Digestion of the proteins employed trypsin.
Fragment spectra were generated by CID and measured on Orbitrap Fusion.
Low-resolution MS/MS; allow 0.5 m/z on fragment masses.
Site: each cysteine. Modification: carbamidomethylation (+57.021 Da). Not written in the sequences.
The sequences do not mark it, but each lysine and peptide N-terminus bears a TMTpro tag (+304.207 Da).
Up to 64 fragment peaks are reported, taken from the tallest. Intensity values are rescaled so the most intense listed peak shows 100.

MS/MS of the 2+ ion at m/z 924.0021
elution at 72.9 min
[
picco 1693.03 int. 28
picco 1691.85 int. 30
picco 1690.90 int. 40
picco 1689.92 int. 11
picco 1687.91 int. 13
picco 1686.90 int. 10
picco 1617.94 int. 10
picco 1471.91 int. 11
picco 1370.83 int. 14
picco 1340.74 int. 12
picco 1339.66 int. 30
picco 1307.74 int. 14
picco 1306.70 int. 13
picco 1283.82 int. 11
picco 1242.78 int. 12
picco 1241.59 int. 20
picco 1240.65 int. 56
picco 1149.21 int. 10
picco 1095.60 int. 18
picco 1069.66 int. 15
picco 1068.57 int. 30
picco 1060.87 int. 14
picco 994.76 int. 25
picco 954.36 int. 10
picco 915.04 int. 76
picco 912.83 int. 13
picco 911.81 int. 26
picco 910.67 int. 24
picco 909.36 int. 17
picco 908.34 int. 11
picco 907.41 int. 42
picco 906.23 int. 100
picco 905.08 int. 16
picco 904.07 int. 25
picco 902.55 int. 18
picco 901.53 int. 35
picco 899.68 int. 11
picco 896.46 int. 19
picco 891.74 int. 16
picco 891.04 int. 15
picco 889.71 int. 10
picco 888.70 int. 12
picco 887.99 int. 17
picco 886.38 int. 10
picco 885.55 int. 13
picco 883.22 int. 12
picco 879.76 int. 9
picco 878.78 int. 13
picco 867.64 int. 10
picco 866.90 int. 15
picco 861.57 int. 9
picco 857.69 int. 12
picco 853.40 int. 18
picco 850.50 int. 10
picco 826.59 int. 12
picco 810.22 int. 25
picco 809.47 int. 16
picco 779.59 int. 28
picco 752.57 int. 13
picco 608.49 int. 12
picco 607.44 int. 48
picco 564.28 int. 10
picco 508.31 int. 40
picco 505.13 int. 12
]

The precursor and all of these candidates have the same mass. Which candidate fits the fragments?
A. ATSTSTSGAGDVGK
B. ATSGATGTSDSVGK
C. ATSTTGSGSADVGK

Choice A, ATSTSTSGAGDVGK. Matched b and y fragment ions: 16 for A, 11 for B and 9 for C.

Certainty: 99%
Peak annotations: {"precursor-18^2": 915.04, "b11": 1240.65, "y3": 607.44, "y2": 508.31, "b12": 1339.66, "b9": 1068.57, "y5": 779.59, "b11 13C": 1241.59, "b6": 853.40, "y9": 1095.60, "b9 13C": 1069.66, "y12": 1370.83, "y3 13C": 608.49, "b12 13C": 1340.74, "y11": 1283.82, "y13": 1471.91, "b3": 564.28, "y6": 850.50}